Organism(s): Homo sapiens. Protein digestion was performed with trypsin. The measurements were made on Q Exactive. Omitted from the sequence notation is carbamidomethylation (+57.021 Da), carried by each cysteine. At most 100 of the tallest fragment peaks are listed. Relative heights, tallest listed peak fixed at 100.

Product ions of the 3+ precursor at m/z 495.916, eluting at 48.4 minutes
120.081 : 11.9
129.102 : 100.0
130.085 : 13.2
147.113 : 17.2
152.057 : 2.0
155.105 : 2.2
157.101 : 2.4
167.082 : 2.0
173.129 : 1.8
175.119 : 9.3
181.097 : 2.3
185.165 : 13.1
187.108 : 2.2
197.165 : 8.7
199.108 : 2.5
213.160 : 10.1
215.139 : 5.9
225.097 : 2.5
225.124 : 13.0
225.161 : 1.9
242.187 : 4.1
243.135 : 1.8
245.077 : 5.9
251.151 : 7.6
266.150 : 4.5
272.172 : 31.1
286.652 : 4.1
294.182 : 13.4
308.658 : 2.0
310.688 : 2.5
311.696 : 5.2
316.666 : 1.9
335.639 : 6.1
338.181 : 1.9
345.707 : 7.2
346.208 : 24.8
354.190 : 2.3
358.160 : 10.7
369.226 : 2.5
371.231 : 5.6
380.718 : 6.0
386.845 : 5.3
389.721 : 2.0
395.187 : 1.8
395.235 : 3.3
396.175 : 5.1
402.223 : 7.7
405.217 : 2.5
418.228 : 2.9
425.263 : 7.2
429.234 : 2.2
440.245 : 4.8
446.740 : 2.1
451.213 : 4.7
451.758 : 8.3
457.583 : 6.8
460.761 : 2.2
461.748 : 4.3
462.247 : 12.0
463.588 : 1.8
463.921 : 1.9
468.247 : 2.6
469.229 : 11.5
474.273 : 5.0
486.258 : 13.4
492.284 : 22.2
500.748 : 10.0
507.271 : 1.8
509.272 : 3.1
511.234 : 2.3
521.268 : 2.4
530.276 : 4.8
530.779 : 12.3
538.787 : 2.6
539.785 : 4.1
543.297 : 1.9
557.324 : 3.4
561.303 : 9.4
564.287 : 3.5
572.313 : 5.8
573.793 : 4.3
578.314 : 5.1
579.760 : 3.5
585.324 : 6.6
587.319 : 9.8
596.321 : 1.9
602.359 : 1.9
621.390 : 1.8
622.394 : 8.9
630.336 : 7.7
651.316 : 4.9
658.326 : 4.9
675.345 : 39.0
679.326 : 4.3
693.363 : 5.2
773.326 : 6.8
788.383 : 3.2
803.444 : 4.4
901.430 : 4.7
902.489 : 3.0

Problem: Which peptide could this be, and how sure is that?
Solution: {"KLEDVKNS[Phospho]PTFK": "99%"}

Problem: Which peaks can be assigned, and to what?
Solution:
| m/z | ion |
|---|---|
| 120.081 | imm F |
| 129.102 | y1-H2O |
| 130.085 | y1-NH3 |
| 147.113 | y1 |
| 225.161 | b2-NH3 |
| 242.187 | b2 |
| 294.182 | y2 |
| 338.181 | y6-H3PO4++ |
| 358.160 | internal LED |
| 371.231 | b3 |
| 395.235 | y3 |
| 402.223 | y7-H3PO4++ |
| 451.213 | y7++ |
| 451.758 | y8-H3PO4++ |
| 468.247 | b4-H2O |
| 469.229 | b4-NH3 |
| 474.273 | y4-H2O |
| 486.258 | b4 |
| 492.284 | y4 |
| 500.748 | y8++ |
| 509.272 | y9-H3PO4++ |
| 561.303 | y5-H3PO4 |
| 573.793 | y10-H3PO4++ |
| 585.324 | b5 |
| 630.336 | y11-H3PO4++ |
| 675.345 | y6-H3PO4 |
| 679.326 | y11++ |
| 773.326 | y6 |
| 803.444 | y7-H3PO4 |
| 901.430 | y7 |